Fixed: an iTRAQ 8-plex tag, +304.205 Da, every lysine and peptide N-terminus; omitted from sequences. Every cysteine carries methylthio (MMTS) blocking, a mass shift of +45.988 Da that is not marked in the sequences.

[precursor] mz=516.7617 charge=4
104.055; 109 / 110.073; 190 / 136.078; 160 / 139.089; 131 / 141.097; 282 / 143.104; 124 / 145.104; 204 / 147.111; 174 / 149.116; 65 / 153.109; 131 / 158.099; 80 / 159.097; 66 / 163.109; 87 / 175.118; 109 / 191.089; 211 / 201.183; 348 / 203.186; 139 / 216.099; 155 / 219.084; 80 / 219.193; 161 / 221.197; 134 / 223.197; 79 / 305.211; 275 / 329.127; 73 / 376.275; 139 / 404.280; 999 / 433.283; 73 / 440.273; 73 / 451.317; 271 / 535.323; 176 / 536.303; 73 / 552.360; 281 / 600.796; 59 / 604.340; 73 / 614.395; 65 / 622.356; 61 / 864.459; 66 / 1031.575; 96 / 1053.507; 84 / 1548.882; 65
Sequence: VMSQNFTNCHTK (99%)
Modifications: only the fixed ones
Chemical formula: C73[13C]14H142N24[15N]2O25S3
Calculated mass: 2063.0212 Da
Error: -1.7 ppm
Matched intensity: 43%
Bond coverage: 7 of 11
Species: Homo sapiens
Residues the ladder does not order: Q4-N5, T7-H10
Peak annotations:
451.317,y1+
552.360,y2+
1053.507,y6+
600.796,y7++
404.280,b1+
535.323,b2+
622.356,b3+
864.459,b5+
604.340,b3-H2O+
104.055,M immonium
110.073,H immonium
305.211,intact tag

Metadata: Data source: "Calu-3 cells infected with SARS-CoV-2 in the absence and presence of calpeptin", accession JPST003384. Sample source (organism): Homo sapiens. The sample: strain: Calu-3; material: cells. The protein sample was treated with trypsin for digestion. The mass spectrometer was TripleTOF 5600.